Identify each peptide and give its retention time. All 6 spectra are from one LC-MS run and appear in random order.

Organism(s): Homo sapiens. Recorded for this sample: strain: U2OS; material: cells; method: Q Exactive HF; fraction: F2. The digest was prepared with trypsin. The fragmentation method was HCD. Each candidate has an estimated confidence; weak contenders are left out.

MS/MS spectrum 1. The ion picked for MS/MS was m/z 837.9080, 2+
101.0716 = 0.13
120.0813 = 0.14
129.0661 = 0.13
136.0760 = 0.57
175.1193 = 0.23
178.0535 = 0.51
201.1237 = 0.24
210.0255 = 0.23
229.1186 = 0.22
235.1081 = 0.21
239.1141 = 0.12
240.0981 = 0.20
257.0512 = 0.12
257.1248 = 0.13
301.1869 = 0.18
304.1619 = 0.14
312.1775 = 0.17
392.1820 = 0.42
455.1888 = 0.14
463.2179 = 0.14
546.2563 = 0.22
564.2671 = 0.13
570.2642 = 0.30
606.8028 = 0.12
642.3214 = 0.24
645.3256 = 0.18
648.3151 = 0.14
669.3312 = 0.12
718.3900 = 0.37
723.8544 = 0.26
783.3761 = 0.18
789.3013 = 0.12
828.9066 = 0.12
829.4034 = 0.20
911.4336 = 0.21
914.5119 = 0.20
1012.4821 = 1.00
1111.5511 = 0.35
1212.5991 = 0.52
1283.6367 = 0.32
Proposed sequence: DLYATVTQNVHEER, confident
Assignments: 175.12 y1 +R, 304.16 y2 +E, 570.26 y4 +HE, 669.33 y5 +V, 783.38 y6 +N, 911.43 y7 +Q, 1012.48 y8 +T, 1111.55 y9 +V, 1212.60 y10 +T, 606.80 y10^2, 1283.64 y11 +A, 642.32 y11^2, 723.85 y12^2 +Y, 229.12 b2 +DL, 392.18 b3 +Y, 463.22 b4 +A, 564.27 b5 +T, 546.26 b5-18, 645.33 b6-18, 201.12 a2, 828.91 precursor-18^2, 829.40 precursor-17^2, 235.11 int. YA, 101.07 imm(Q), 136.08 imm(Y)
Retention time: 43.6 min

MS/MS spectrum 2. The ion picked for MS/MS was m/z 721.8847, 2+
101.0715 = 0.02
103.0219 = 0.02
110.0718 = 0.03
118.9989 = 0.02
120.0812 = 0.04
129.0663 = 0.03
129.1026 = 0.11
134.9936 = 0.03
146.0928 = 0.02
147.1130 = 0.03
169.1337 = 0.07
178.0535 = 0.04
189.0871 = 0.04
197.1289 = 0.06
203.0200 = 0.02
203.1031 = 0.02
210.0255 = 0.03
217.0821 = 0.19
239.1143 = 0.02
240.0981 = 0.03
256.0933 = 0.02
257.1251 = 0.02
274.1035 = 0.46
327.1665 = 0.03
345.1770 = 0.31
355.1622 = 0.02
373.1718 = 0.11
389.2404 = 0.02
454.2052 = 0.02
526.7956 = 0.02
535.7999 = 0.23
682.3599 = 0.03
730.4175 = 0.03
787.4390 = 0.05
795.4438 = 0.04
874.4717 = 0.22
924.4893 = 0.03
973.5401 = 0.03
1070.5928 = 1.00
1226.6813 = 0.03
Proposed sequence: SEGVPVSGPMLIEK, confident
Assignments: 147.11 y1 +K, 389.24 y3 +IE, 730.42 y6 +PML, 787.44 y7 +G, 874.47 y8 +S, 973.54 y9 +V, 1070.59 y10 +P, 535.80 y10^2, 1226.68 y12 +GV, 217.08 b2 +SE, 274.10 b3 +G, 373.17 b4 +V, 129.10 y1-18, 526.80 y10-18^2, 256.09 b3-18, 355.16 b4-18, 189.09 a2, 345.18 a4, 169.13 int. VP-28, 197.13 int. VP
Retention time: 47.1 min

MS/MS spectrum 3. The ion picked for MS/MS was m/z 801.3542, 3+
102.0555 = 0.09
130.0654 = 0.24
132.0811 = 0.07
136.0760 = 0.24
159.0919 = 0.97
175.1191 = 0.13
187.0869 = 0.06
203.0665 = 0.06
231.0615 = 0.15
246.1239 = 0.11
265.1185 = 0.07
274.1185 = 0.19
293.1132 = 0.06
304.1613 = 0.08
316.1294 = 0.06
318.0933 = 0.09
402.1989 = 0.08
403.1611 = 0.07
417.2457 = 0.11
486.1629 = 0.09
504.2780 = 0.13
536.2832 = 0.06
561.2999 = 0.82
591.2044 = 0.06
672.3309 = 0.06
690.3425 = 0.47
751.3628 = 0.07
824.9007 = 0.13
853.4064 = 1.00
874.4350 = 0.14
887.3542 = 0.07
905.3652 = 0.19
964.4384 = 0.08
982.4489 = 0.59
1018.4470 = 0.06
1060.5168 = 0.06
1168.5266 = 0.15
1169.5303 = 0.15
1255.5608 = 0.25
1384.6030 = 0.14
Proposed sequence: DDSWSSNLLESWEYEGSLER, confident
Assignments: 175.12 y1 +R, 304.16 y2 +E, 417.25 y3 +L, 504.28 y4 +S, 561.30 y5 +G, 690.34 y6 +E, 853.41 y7 +Y, 982.45 y8 +E, 1168.53 y9 +W, 1255.56 y10 +S, 1384.60 y11 +E, 231.06 b2 +DD, 318.09 b3 +S, 591.20 b5 +WS, 905.37 b8 +SNL, 1018.45 b9 +L, 672.33 y6-18, 964.44 y8-18, 486.16 b4-18, 887.35 b8-18, 203.07 a2, 246.12 int. SW-28, 265.12 int. EY-28, 274.12 int. SW, 293.11 int. EY, 316.13 int. WE, 402.20 int. SSNL, 403.16 int. ESW, 102.06 imm(E), 136.08 imm(Y), 159.09 imm(W), 1169.53 y9 M+1
Retention time: 69.5 min

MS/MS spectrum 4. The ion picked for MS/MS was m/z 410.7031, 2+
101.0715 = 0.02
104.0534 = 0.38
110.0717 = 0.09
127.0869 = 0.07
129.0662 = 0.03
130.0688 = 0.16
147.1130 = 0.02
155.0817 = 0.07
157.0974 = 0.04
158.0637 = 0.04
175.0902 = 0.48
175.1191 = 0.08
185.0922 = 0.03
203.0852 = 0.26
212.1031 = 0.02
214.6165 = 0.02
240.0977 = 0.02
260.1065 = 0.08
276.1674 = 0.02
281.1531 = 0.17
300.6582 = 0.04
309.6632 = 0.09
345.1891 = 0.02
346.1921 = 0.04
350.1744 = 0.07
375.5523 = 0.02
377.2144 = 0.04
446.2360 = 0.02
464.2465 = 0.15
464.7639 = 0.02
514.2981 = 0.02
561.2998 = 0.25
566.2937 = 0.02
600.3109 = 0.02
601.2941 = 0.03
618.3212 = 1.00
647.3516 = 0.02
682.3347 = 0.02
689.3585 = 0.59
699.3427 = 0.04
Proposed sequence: MAGPSTTR, confident
Assignments: 175.12 y1 +R, 276.17 y2 +T, 377.21 y3 +T, 464.25 y4 +S, 561.30 y5 +P, 281.15 y5^2, 618.32 y6 +G, 309.66 y6^2, 689.36 y7 +A, 203.09 b2 +MA, 260.11 b3 +G, 446.24 y4-18, 600.31 y6-18, 601.29 y6-17, 300.66 y6-18^2, 175.09 a2, 101.07 int. AG-28, 127.09 int. GP-28, 129.07 int. AG, 155.08 int. GP, 157.10 int. PS-28, 185.09 int. PS, 104.05 imm(M)
Retention time: 9.9 min

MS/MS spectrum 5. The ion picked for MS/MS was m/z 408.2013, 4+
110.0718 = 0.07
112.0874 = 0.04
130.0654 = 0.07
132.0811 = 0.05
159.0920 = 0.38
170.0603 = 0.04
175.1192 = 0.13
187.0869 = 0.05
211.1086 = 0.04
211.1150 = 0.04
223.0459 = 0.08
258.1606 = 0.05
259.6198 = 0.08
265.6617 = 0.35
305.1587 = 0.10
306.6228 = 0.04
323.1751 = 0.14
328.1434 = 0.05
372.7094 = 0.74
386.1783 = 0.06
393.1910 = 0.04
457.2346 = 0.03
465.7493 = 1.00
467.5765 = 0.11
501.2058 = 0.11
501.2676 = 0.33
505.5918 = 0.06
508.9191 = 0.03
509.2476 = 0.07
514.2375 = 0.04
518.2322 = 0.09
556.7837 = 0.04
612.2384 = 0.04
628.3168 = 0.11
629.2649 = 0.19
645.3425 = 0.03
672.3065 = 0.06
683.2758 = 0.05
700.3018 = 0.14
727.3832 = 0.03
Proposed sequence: DNRDQAWVDAQRR, confident
Assignments: 175.12 y1 +R, 265.66 y4^2 +AQR, 645.34 y5 +D, 323.18 y5^2, 372.71 y6^2 +V, 465.75 y7^2 +W, 501.27 y8^2 +A, 467.58 y11^3 +RDQ, 505.59 y12^3 +N, 386.18 b3 +DNR, 501.21 b4 +D, 629.26 b5 +Q, 700.30 b6 +A, 628.32 y5-17, 727.38 y6-17, 457.23 y7-17^2, 556.78 y9-17^2, 612.24 b5-17, 306.62 b5-17^2, 683.28 b6-17, 672.31 a6, 514.24 int. NRDQ, 112.09 imm(R-17), 159.09 imm(W)
Retention time: 21.7 min

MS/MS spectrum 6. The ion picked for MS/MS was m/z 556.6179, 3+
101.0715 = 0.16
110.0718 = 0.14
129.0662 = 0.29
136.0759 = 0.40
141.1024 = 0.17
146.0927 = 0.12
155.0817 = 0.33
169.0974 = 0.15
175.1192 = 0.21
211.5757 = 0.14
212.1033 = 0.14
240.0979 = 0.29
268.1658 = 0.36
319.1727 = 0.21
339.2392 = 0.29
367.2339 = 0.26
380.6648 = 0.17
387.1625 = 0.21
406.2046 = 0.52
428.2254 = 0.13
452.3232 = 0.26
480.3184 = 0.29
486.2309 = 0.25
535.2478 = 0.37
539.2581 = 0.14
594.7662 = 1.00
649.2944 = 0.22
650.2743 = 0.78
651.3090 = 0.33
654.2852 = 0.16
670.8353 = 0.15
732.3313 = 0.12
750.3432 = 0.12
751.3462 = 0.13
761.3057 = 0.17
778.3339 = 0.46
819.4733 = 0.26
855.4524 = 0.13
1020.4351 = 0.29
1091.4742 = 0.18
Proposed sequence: GPLVLPAGGGAQDESGSR, confident
Assignments: 175.12 y1 +R, 319.17 y3 +GS, 406.20 y4 +S, 535.25 y5 +E, 650.27 y6 +D, 778.33 y7 +Q, 1020.44 y11, 1091.47 y12 +A, 594.77 y13^2 +P, 651.31 y14^2 +L, 155.08 b2 +GP, 268.17 b3 +L, 367.23 b4 +V, 480.32 b5 +L, 819.47 b10, 761.31 y7-17, 380.66 y7-18^2, 339.24 a4, 452.32 a5, 129.07 int. AG, 141.10 int. PA-28, 169.10 int. PA, 101.07 imm(Q)
Retention time: 37.1 min